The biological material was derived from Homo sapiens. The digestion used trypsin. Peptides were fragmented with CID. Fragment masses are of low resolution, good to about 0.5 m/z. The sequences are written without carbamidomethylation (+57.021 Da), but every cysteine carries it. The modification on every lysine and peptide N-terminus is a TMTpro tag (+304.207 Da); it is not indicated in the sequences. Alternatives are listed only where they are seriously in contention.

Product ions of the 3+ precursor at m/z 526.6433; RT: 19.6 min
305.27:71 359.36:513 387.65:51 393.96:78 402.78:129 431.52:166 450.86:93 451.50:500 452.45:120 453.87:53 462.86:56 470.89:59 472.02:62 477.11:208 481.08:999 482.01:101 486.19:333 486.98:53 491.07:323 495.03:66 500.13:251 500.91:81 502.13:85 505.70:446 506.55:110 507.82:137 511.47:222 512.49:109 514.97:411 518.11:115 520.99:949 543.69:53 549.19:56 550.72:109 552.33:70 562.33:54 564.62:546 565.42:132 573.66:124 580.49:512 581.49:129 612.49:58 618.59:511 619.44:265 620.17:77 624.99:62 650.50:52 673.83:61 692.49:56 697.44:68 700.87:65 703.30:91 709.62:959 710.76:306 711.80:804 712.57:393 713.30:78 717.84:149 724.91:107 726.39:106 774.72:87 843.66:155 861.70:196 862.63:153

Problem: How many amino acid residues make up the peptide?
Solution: 9 residues.

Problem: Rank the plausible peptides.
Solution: LAEVGSHEK, 99%

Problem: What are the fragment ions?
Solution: 359.36 b4(2+), 402.78 y4(2+), 431.52 y5(2+) or b6(2+), 451.50 y1, 452.45 y1 M+1, 481.08 y6(2+), 491.07 b7-H2O(2+), 500.13 b7(2+), 520.99 precursor-H2O(3+), 564.62 b8(2+), 580.49 y2, 581.49 y2 M+1, 618.59 b3, 619.44 b3 M+1, 774.72 b5, 843.66 b6-H2O or y5-H2O, 861.70 y5 or b6

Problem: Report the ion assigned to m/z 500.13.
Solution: m/z 500.13 = b7(2+); the first 7 residues (LAEVGSH), charge 2+.

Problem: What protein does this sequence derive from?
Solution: Membrane-associated tyrosine- and threonine-specific cdc2-inhibitory kinase (PKMYT1, Q99640), residues 155 to 163.